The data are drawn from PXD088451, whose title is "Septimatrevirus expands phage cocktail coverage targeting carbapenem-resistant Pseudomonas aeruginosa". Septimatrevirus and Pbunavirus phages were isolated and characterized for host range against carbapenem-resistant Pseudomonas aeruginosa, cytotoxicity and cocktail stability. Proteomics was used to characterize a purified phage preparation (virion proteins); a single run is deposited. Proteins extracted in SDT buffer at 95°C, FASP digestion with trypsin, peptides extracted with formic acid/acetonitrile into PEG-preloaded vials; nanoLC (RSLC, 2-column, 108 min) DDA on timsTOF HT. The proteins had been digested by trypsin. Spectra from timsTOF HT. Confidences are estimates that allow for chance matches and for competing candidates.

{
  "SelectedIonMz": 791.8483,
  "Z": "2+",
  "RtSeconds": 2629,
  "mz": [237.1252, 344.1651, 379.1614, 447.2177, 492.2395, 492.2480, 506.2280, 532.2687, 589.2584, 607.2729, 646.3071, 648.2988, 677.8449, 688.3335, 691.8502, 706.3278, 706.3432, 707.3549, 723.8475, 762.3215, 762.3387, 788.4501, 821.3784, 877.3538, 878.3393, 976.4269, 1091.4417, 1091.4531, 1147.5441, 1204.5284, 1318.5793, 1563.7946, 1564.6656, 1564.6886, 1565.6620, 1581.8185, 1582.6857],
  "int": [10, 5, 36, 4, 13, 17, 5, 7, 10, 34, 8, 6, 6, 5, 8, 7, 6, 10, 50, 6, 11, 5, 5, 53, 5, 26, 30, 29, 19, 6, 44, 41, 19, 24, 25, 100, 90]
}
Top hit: TYNLDVDDDEQQK, probability 0.99
Modifications: none
Monoisotopic mass: 1581.6795 Da
Precursor error: +1.6 ppm
Share of listed intensity explained: 50%
Precursor neutral mass: 1581.682 Da
Order not fixed by the main ion series: T1-Y2, E10-K13
Peak labels: a2 237.1252 | b3 379.1614 | b4 492.2480 | internal YNLD 506.2280 | y4 532.2687 | b5-H2O 589.2584 | b5 607.2729 | b6-H2O 688.3335 | b6 706.3432 | y6 762.3215 | b7 821.3784 | y7 877.3538 | y8 976.4269 | y9 1091.4531 | y10 1204.5284 | y11 1318.5793 | prec 1582.6857